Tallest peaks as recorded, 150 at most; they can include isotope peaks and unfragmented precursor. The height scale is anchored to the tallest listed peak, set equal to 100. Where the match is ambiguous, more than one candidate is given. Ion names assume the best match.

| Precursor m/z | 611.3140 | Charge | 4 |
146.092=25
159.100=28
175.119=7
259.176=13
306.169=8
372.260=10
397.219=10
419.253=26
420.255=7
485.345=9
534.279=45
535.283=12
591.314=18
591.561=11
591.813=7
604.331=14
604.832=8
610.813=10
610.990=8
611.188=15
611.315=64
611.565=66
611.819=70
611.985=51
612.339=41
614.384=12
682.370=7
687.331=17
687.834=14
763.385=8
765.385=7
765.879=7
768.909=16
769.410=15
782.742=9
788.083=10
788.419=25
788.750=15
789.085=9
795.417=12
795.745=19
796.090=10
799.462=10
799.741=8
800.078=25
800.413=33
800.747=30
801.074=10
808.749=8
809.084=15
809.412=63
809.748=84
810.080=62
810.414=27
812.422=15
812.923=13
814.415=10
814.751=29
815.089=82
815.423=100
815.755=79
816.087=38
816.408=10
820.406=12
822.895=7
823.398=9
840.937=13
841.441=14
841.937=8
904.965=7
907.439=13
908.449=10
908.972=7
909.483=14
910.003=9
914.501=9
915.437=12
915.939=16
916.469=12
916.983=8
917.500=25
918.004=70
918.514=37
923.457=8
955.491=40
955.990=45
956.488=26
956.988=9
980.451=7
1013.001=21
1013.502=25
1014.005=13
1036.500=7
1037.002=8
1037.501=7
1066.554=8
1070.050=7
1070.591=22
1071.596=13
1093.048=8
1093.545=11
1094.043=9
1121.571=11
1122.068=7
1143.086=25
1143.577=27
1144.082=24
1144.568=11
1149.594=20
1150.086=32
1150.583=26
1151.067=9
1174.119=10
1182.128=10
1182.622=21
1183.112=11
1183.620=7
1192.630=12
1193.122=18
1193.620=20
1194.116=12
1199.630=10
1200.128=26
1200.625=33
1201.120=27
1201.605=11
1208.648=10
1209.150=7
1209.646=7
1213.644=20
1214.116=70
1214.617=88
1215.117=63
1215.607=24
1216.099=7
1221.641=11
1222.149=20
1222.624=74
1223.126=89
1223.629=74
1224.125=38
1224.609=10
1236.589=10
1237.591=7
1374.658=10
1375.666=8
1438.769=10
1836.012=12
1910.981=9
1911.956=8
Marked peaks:
175.119 → y1
923.457 → y8
159.100 → z1
306.169 → z2
419.253 → z3
534.279 → z4
763.385 → z6
820.406 → z7
907.439 → z8
1236.589 → z11
687.331 → z12²⁺
765.385 → z13²⁺
822.895 → z14²⁺
915.437 → z16²⁺
1036.500 → z18²⁺
1093.048 → z19²⁺
1149.594 → z20²⁺
146.092 → c1
259.176 → c2
372.260 → c3
485.345 → c4
614.384 → c5
914.501 → c8
1070.591 → c9
604.331 → c10²⁺
768.909 → c13²⁺
840.937 → c15²⁺
904.965 → c16²⁺
955.491 → c17²⁺
1013.001 → c18²⁺
1143.086 → c20²⁺
908.449 → z8+H
1374.658 → z12+H
611.315 → precursor⁴⁺
814.751 → precursor³⁺
420.255 → z3 iso1
535.283 → z4 iso1
604.832 → c10²⁺ iso1
611.565 → precursor⁴⁺ iso1
611.819 → precursor⁴⁺ iso2
687.834 → z12²⁺ iso1
769.410 → c13²⁺ iso1
823.398 → z14²⁺ iso1
841.441 → c15²⁺ iso1
841.937 → c15²⁺ iso2
915.939 → z16²⁺ iso1
955.990 → c17²⁺ iso1
956.488 → c17²⁺ iso2
956.988 → c17²⁺ iso3
1013.502 → c18²⁺ iso1
1014.005 → c18²⁺ iso2
1037.002 → z18²⁺ iso1
1037.501 → z18²⁺ iso2
1071.596 → c9 iso1
1093.545 → z19²⁺ iso1
1094.043 → z19²⁺ iso2
1150.086 → z20²⁺ iso1
1150.583 → z20²⁺ iso2
1237.591 → z11 iso1
1375.666 → z12+H iso1
Match: QIIIEANDRHLESSGQTDIFR
Probability: 99%
Elemental formula: C104H168N32O36 | Calculated monoisotopic mass: 2441.2299 Da | Precursor mass error: -1.2 ppm | Matched intensity: 33% | Bonds covered: 17 of 20 | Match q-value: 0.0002 | Measured neutral mass: 2441.227 Da

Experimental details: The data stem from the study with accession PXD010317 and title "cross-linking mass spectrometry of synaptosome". Material from Mus musculus was analysed. Experimental condition: run type: fraction series; strain: C57BL/6; material: hippocampus; extract: synaptosome fraction; treatment: DSSO cross-linking; fraction: SCX fraction 18. Proteolytic enzyme: trypsin. Tandem mass spectra were obtained on LTQ Orbitrap Elite by means of ETD fragmentation.